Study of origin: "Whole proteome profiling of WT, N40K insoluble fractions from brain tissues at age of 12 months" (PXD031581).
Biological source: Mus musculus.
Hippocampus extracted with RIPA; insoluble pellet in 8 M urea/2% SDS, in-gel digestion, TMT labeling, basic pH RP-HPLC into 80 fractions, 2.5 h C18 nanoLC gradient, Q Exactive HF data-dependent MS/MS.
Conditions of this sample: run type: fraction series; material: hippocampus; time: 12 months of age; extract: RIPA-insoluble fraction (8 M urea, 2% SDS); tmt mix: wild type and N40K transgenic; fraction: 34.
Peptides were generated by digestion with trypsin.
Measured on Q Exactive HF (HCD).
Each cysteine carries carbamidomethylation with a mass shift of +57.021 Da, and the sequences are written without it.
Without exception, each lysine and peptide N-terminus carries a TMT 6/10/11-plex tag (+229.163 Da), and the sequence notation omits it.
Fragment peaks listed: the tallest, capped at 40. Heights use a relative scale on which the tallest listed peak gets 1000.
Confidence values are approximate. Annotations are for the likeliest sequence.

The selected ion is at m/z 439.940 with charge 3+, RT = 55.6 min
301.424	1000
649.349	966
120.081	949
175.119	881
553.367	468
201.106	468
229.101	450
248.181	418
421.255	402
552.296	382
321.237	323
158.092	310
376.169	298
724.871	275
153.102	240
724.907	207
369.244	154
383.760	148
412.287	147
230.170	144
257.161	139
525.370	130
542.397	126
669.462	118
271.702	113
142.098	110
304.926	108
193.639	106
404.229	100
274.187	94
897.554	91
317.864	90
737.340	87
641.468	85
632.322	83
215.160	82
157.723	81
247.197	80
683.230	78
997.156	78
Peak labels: 175.119 = y1, 274.187 = y2, 421.255 = y3, 552.296 = y4, 649.349 = y5, 193.639 = b1(2+), 669.462 = b4, 383.760 = b5(2+), 897.554 = b6, 158.092 = y1-NH3, 257.161 = y2-NH3, 404.229 = y3-NH3, 632.322 = y5-NH3, 553.367 = b3-NH3, 542.397 = a3, 641.468 = a4, 201.106 = int PM-CO, 229.101 = int PM, 376.169 = int PMF, 120.081 = F immonium, 230.170 = tag ion
Ranking:
1. RALVPMFVR, very high, 99%
Modifications: only the fixed ones
Chemical formula: C58[13C]4H105N16[15N]O12S
Theoretical neutral mass: 1316.7954 Da
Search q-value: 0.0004
From protein: NADPH--cytochrome P450 reductase (Por, P37040)
Location: 506-514
Neutral mass: 1316.798 Da
Stretches of unproven order: A2-V4